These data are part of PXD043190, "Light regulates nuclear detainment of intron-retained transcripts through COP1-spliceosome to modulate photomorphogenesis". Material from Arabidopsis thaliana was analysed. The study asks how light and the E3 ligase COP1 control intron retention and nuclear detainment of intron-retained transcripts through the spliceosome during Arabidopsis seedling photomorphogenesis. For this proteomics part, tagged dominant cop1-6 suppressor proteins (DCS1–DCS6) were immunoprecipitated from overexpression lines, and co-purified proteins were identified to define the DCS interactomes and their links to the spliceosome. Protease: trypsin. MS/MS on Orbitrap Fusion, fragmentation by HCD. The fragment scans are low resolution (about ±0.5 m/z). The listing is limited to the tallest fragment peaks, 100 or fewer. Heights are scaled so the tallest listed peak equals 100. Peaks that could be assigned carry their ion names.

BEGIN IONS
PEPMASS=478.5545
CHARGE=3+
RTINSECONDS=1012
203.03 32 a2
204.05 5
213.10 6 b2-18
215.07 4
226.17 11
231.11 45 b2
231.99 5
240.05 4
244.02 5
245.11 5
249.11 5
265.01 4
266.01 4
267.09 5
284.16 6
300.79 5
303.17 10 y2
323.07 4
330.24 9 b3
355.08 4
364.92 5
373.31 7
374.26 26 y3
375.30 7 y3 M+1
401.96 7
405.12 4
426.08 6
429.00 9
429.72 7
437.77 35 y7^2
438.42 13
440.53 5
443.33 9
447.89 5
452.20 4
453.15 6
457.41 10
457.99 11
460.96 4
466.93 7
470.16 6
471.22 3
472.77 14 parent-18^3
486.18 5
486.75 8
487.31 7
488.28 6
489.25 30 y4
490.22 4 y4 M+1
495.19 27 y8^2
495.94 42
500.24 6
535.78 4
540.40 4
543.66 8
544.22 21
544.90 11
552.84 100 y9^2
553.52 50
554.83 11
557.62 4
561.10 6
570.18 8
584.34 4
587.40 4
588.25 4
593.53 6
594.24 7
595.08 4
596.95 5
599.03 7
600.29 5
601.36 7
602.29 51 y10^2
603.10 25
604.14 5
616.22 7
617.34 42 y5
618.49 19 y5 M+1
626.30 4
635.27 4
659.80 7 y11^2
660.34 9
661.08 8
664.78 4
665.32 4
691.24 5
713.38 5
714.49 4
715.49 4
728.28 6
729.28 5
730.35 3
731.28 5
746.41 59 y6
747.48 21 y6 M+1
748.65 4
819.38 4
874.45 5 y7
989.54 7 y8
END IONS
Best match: DDVDDKEQDAKR, probability 99%
PTMs: none | Molecular formula: C56H92N18O26 | Monoisotopic mass: 1432.6430 Da | Bond coverage: 10 of 11 | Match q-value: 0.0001 | Neutral mass: 1432.642 Da